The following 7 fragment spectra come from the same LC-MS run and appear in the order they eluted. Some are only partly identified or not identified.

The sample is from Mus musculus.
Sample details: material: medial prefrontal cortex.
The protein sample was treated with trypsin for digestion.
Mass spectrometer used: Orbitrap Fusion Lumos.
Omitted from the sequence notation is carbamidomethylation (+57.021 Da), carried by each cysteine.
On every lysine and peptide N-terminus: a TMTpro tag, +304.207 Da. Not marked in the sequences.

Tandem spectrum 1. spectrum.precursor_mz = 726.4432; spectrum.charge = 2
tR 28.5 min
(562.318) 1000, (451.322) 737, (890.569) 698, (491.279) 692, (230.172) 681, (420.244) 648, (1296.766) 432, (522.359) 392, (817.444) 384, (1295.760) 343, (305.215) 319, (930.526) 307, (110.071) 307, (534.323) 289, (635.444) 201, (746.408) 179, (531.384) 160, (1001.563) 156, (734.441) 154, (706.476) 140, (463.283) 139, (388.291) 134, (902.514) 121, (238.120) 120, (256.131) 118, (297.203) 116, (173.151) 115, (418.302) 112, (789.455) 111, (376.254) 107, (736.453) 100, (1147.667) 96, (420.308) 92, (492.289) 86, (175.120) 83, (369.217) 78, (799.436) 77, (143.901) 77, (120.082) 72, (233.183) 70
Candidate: DAAPSALAK (prob. 99%)
Matched peaks: 238.120 (internal APS-H2O), 256.131 (internal APS), 305.215 (cleaved tag), 369.217 (internal PSAL), 420.244 (b1), 451.322 (y1), 463.283 (a2), 491.279 (b2), 522.359 (y2), 534.323 (a3), 562.318 (b3), 635.444 (y3), 706.476 (y4), 746.408 (b5), 799.436 (b6-H2O), 817.444 (b6), 890.569 (y6), 930.526 (b7), 1001.563 (b8)

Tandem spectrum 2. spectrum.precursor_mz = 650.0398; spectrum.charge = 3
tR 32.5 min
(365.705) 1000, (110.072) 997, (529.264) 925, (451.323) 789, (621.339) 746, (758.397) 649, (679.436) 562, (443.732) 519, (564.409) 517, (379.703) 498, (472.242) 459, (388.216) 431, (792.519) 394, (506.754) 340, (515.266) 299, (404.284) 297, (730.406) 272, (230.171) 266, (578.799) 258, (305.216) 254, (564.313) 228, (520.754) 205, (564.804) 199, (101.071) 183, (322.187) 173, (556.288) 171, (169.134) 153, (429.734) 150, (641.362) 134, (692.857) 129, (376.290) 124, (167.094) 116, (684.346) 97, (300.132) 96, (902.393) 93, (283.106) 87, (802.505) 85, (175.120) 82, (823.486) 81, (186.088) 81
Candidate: VCGHQGNVLDIK (prob. 99%)
Matched peaks: 101.071 (immonium Q), 110.072 (immonium H), 186.088 (internal QG), 300.132 (internal QGN), 305.216 (cleaved tag), 376.290 (a1), 379.703 (b4^2), 404.284 (b1), 443.732 (b5^2), 451.323 (y1), 472.242 (b6^2), 520.754 (b7-NH3^2), 529.264 (b7^2), 564.313 (b2), 564.409 (y2), 578.799 (b8^2), 621.339 (b3), 679.436 (y3), 684.346 (b10-NH3^2), 692.857 (b10^2), 730.406 (a4), 758.397 (b4), 792.519 (y4)

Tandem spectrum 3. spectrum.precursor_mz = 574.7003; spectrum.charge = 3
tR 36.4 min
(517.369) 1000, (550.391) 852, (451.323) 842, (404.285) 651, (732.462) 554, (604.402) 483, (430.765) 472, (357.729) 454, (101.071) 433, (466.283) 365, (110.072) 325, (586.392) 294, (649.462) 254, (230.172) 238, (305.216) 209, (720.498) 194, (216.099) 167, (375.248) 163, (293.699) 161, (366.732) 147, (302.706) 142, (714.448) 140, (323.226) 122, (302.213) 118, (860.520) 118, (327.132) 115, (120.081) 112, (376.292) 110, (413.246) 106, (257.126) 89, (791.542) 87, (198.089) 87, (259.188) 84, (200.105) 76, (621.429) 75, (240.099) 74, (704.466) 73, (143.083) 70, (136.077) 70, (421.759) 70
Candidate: VLSQQAAAVVK (prob. 99%)
Matched peaks: 101.071 (immonium Q), 143.083 (internal AA), 198.089 (internal SQ-H2O), 200.105 (internal QA), 216.099 (internal SQ), 257.126 (internal QQ), 305.216 (cleaved tag), 376.292 (a1), 404.285 (b1), 451.323 (y1), 517.369 (b2), 550.391 (y2), 586.392 (b3-H2O), 604.402 (b3), 649.462 (y3), 704.466 (a4), 714.448 (b4-H2O), 720.498 (y4), 732.462 (b4), 791.542 (y5), 860.520 (b5)

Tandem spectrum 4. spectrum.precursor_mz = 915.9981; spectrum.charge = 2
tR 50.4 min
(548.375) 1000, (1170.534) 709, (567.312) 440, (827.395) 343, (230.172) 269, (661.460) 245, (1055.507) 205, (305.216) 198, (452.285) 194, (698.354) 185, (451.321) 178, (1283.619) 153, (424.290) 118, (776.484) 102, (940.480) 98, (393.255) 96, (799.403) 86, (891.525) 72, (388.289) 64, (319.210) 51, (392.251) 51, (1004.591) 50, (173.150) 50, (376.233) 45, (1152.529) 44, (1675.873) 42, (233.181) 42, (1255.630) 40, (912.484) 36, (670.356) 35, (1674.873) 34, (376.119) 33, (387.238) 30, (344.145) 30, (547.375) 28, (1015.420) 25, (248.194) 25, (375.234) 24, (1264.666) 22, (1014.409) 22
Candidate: FDMELDDLPK (prob. 99%)
Matched peaks: 305.216 (cleaved tag), 344.145 (internal LDD), 376.119 (internal DME), 424.290 (a1), 451.321 (y1), 452.285 (b1), 548.375 (y2), 567.312 (b2), 661.460 (y3), 670.356 (a3), 698.354 (b3), 776.484 (y4), 799.403 (a4), 827.395 (b4), 912.484 (a5), 940.480 (b5), 1004.591 (y6), 1055.507 (b6), 1152.529 (b7-H2O), 1170.534 (b7), 1255.630 (a8), 1283.619 (b8)

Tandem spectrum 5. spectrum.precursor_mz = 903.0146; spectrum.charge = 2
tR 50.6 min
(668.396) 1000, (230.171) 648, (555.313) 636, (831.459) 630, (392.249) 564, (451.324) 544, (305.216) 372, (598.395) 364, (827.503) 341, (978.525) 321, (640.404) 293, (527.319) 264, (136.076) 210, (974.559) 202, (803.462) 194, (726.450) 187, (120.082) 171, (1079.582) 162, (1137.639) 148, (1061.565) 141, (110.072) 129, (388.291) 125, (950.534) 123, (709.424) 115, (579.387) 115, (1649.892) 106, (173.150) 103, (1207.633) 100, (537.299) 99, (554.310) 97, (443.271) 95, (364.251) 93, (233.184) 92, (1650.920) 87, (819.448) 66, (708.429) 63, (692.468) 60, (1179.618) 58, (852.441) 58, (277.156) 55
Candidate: SYLYFTQFK (prob. 99%)
Matched peaks: 120.082 (immonium F), 136.076 (immonium Y), 277.156 (internal YL), 305.216 (cleaved tag), 364.251 (a1), 392.249 (b1), 451.324 (y1), 527.319 (a2), 537.299 (b2-H2O), 555.313 (b2), 598.395 (y2), 640.404 (a3), 668.396 (b3), 709.424 (y3-NH3), 726.450 (y3), 803.462 (a4), 827.503 (y4), 831.459 (b4), 950.534 (a5), 974.559 (y5), 978.525 (b5), 1061.565 (b6-H2O), 1079.582 (b6), 1137.639 (y6), 1207.633 (b7)

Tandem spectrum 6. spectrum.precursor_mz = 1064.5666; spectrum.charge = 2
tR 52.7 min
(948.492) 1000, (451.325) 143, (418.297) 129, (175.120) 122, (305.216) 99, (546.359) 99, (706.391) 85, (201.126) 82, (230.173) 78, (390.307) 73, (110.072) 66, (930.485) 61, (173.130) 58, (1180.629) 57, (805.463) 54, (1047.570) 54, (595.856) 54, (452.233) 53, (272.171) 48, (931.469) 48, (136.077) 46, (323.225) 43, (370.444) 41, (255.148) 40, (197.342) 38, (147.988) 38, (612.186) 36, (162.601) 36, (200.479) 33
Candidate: LQCVFLDPASAGIGYGR (prob. 90%)
Matched peaks: 136.077 (immonium Y), 175.120 (y1), 305.216 (cleaved tag), 390.307 (a1), 418.297 (b1), 452.233 (y4), 546.359 (b2), 706.391 (b3), 805.463 (b4), 930.485 (y10-H2O), 931.469 (y10-NH3), 948.492 (y10), 1180.629 (b7)

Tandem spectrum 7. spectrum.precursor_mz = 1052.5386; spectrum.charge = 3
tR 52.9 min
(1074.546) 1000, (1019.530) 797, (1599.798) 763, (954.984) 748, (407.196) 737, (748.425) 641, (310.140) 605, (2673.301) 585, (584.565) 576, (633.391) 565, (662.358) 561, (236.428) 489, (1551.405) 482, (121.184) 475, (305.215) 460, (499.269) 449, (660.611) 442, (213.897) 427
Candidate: TQVDTSTLPPPDPWLEPSLDTVETGR (prob. 60%)
Matched peaks: 305.215 (cleaved tag), 310.140 (internal PPD), 407.196 (internal PPPD), 633.391 (b3), 662.358 (y6), 748.425 (b4), 954.984 (y17^2), 1019.530 (b7-H2O), 1074.546 (y10), 1599.798 (y14)